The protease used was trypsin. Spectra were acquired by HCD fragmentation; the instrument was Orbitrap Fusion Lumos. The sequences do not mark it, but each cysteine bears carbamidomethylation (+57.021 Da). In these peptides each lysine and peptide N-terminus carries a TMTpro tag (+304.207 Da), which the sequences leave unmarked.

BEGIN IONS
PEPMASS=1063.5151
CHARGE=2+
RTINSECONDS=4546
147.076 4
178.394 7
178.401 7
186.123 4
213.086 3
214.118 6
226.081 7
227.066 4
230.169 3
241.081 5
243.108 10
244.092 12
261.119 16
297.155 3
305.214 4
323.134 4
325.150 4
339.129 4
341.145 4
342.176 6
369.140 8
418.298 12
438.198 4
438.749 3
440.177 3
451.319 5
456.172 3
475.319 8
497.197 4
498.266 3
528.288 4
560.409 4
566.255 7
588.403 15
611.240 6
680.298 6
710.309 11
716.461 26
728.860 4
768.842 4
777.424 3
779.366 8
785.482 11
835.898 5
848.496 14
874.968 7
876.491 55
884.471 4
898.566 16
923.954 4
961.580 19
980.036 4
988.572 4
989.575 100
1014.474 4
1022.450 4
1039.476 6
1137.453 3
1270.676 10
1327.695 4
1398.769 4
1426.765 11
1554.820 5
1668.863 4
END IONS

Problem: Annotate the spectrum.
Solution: 147.076 -> y1 +Q | 261.119 -> y2 +N | 1137.453 -> y10 | 418.298 -> b1 +L | 475.319 -> b2 +G | 588.403 -> b3 +L | 716.461 -> b4 +Q | 876.491 -> b5 +C | 989.575 -> b6 +L | 243.108 -> y2-18 | 244.092 -> y2-17 | 342.176 -> y3-18 | 1039.476 -> y10-98 | 1270.676 -> b9-98 | 1327.695 -> b10-98 | 1426.765 -> b11-98 | 1554.820 -> b12-98 | 1668.863 -> b13-98 | 560.409 -> a3 | 848.496 -> a5 | 961.580 -> a6 | 186.123 -> int NV-28 | 214.118 -> int NV | 305.214 -> intact tag

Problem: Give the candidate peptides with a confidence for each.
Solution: LGLQCLPS[Phospho]DGVQNVNQ
Probability correct: 99%

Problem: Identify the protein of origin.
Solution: Reduced folate transporter (SLC19A1, P41440), residues 576 to 591.